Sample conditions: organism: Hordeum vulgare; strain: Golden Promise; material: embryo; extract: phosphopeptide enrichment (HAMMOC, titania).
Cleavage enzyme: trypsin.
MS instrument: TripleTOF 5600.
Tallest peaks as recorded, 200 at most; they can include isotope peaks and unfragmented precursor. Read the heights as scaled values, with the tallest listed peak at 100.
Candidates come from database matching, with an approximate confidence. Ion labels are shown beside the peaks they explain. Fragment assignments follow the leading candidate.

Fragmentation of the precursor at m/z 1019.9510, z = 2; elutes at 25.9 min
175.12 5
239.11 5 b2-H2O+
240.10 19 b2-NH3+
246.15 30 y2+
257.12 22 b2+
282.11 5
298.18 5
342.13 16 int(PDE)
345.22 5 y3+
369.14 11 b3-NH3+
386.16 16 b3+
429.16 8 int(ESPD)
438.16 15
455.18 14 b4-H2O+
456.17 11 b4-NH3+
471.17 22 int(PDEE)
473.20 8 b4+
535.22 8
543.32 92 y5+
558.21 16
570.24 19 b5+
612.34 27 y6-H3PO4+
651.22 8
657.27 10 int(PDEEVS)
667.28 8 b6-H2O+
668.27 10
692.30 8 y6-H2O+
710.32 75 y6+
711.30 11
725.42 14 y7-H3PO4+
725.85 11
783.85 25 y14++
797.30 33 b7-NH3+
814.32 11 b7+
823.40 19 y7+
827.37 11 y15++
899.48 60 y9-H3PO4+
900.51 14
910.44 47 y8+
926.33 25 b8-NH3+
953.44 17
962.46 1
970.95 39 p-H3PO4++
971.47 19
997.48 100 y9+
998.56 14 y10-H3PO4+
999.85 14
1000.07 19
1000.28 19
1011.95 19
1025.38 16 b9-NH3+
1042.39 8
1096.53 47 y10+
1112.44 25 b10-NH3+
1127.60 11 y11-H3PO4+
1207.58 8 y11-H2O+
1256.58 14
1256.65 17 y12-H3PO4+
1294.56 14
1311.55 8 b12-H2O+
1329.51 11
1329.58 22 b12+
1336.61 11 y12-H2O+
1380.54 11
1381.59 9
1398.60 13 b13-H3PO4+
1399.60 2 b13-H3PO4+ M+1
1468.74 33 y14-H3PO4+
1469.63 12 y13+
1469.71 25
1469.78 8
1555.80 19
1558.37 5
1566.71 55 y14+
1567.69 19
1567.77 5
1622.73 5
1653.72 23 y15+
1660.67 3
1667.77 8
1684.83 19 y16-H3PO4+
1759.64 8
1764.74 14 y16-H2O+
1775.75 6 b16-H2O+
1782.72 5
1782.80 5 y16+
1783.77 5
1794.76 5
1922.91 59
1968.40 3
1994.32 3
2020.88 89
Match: QQESPDEEVSSLS(ph)PTVAR 0.90; QQESPDEEVSSLSPT(ph)VAR 0.05
Too few site-determining ions to place the modification firmly.
Modified residues: phosphorylation on S13
Molecular formula: C80H132N23O37P
Error: -0.9 ppm
Explained intensity: 68%
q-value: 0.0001
Measured neutral mass: 2037.887 Da
Residues whose order the peaks leave open: D6-E7, P14-T15, A17-R18